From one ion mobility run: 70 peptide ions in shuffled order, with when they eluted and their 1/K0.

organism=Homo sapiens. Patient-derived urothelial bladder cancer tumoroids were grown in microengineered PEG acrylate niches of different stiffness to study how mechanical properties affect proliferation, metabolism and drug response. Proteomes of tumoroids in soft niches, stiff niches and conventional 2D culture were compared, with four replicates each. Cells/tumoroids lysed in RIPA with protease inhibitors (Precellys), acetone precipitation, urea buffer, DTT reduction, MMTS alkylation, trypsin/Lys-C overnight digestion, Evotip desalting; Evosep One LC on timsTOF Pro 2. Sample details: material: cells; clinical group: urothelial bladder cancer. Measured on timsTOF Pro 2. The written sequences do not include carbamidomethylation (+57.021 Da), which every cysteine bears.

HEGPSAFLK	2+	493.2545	11.8	0.810
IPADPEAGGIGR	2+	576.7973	13.3	0.849
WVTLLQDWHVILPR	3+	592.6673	41.4	0.893
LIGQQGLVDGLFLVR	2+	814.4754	40.6	1.034
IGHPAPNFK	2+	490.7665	7.5	0.809
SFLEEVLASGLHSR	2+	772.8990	37.5	1.055
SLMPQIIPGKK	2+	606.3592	22.5	0.913
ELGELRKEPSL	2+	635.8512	17.8	0.922
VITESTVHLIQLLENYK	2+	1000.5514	39.2	1.206
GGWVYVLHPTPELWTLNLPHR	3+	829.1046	38.0	1.036
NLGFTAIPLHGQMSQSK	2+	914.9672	26.1	1.128
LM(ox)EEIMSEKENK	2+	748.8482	8.6	0.983
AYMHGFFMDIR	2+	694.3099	31.1	0.962
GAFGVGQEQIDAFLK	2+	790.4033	35.8	1.022
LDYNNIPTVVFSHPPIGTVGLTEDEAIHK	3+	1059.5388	35.6	1.138
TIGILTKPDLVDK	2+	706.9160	23.9	0.994
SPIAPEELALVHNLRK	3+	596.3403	25.8	0.865
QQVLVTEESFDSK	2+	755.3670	20.9	0.985
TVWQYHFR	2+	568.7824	20.6	0.876
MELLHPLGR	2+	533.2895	22.9	0.847
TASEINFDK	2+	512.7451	12.8	0.800
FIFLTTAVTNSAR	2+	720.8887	33.8	1.014
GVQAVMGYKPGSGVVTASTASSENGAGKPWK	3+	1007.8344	21.3	1.202
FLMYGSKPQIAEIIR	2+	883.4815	31.3	1.102
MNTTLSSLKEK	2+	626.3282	10.4	0.926
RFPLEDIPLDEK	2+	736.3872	29.2	0.980
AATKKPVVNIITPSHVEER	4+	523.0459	11.9	0.881
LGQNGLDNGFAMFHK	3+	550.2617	27.1	0.819
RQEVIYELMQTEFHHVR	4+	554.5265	31.5	0.781
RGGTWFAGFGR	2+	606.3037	25.5	0.879
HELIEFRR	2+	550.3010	12.3	0.849
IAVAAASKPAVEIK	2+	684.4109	14.5	0.997
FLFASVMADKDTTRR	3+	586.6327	24.9	0.845
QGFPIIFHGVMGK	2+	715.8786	32.7	0.971
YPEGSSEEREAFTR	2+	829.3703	9.6	1.048
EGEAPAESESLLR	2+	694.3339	18.3	0.941
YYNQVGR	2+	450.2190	6.1	0.763
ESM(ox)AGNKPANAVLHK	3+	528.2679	5.1	0.767
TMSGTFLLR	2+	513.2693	26.8	0.817
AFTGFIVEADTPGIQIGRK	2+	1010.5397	32.4	1.219
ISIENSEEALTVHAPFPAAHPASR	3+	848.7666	26.5	0.992
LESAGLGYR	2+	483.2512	12.3	0.784
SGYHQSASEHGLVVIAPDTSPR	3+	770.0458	17.5	0.905
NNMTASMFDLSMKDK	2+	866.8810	26.9	1.110
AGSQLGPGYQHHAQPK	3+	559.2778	5.0	0.781
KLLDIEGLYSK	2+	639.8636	27.2	0.927
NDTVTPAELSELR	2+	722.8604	25.4	0.959
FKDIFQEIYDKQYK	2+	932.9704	30.0	1.106
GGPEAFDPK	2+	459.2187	10.4	0.761
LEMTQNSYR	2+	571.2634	10.0	0.861
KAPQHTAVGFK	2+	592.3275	5.1	0.881
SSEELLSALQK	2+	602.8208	25.9	0.888
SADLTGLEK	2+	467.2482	13.1	0.772
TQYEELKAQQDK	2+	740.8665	6.8	1.009
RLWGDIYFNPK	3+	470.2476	29.1	0.774
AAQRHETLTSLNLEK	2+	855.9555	12.8	1.058
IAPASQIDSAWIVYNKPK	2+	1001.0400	28.4	1.240
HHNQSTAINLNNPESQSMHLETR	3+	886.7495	15.4	0.961
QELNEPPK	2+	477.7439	5.7	0.784
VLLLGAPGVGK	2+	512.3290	27.1	0.834
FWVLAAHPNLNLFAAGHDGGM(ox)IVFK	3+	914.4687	38.1	1.141
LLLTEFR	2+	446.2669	29.4	0.784
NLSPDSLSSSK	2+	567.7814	11.4	0.844
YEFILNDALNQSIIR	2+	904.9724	38.5	1.072
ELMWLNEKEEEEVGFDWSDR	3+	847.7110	35.9	1.035
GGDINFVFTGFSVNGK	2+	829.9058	37.0	1.035
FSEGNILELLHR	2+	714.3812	35.0	1.007
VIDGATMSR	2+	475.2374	8.3	0.794
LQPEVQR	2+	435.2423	9.7	0.760
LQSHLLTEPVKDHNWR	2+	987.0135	15.3	1.179